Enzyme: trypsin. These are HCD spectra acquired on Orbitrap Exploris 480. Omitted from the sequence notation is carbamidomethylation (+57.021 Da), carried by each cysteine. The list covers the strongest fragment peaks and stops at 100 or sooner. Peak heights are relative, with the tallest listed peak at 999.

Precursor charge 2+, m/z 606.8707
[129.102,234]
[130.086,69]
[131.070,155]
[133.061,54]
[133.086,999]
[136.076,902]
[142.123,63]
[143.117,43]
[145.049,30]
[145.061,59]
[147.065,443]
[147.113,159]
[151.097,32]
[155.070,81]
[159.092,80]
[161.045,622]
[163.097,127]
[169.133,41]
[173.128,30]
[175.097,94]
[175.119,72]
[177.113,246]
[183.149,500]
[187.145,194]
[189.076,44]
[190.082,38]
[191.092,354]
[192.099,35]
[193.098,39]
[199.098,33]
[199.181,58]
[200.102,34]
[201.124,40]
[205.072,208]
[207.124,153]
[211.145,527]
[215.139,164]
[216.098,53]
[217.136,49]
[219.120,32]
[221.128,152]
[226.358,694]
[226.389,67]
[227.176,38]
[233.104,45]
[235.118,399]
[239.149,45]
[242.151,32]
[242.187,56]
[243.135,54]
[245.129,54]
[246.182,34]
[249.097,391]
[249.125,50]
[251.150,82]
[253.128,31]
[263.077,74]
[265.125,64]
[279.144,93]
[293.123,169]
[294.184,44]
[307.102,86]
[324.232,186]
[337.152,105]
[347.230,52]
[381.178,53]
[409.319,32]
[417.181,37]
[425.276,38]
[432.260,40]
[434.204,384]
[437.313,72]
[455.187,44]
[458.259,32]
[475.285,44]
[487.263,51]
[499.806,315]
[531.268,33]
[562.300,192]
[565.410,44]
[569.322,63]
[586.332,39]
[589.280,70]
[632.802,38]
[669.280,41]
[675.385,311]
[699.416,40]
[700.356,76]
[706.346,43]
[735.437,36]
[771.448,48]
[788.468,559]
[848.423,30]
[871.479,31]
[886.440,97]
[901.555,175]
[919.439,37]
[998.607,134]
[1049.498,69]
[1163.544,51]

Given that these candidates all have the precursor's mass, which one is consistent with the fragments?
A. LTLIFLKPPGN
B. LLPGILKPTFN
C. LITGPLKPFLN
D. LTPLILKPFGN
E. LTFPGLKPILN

The answer is D, LTPLILKPFGN. Counting the matched b and y ions gives 5 for A, 4 for B, 2 for C, 12 for D and 4 for E.

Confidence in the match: 99%
Peak labels:
ion	m/z
y1	133.061
y2	190.082
y3	337.152
y4	434.204
y5	562.300
y6	675.385
y7	788.468
y8	901.555
y9	998.607
y9^2+	499.806
b2	215.139
b4	425.276
y4-17	417.181
y7-17	771.448
b3-18	294.184
a2	187.145
internal PLIL	437.313
internal PLILK	565.410